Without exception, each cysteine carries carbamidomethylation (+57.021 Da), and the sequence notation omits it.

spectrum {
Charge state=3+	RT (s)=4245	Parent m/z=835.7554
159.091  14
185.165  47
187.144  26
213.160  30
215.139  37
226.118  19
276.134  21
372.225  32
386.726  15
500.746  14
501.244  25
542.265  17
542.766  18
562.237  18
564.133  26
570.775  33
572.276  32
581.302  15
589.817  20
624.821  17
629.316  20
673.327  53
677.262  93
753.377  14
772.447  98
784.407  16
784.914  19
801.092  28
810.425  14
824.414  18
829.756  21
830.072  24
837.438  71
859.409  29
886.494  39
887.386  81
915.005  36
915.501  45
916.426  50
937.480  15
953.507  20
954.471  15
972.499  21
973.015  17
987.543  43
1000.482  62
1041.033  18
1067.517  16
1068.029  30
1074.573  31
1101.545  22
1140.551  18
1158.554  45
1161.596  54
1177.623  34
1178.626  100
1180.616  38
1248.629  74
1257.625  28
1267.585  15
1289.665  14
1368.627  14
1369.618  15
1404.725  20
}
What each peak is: y3 +PQK 372.225, y6 +PFR 772.447, y6++ 386.726, y7 +N 886.494, y8 +T 987.543, y9 +S 1074.573, y10 +S 1161.596, y10++ 581.302, y11 +S 1248.629, y11++ 624.821, y13 +GV 1404.725, y14++ +T 753.377, y17++ +PLL 915.005, y18++ +D 972.499, y19++ +H 1041.033, b5 562.237, b6 +D 677.262, b8 +PL 887.386, b9 +L 1000.482, b9++ 500.746, b10 +T 1101.545, b11 +G 1158.554, b12 +V 1257.625, b12++ 629.316, b20++ 1067.517, b10-H2O++ 542.265, b10-NH3++ 542.766, b11-H2O 1140.551, b11-H2O++ 570.775, a8 859.409, parent-H2O+++ 829.756, parent-NH3+++ 830.072, int(LT-CO) 187.144, int(LT) 215.139, int(PQ) 226.118, y17++ isotope 915.501
Proposed peptide: [Gln->pyro-Glu]-QNAQHDPLLTGVSSSTNPFRPQK (prob. 99%)
Modified residues: cyclisation to pyroglutamate on the N-terminus; Chemical formula: C108H169N33O36; Theoretical neutral mass: 2504.2408 Da; Explained intensity: 60%; Observed mass: 2504.244 Da; Residues the ladder does not order: Q1-Q4, P7-L8, P18-R20, P21-K23

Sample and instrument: The sample was obtained from Homo sapiens. Conditions of this sample: strain: NB4; material: cells; medium: RPMI-1640; method: label-free nanoLC-MS/MS, Q Exactive, Top10 HCD. The data were collected using HCD fragmentation.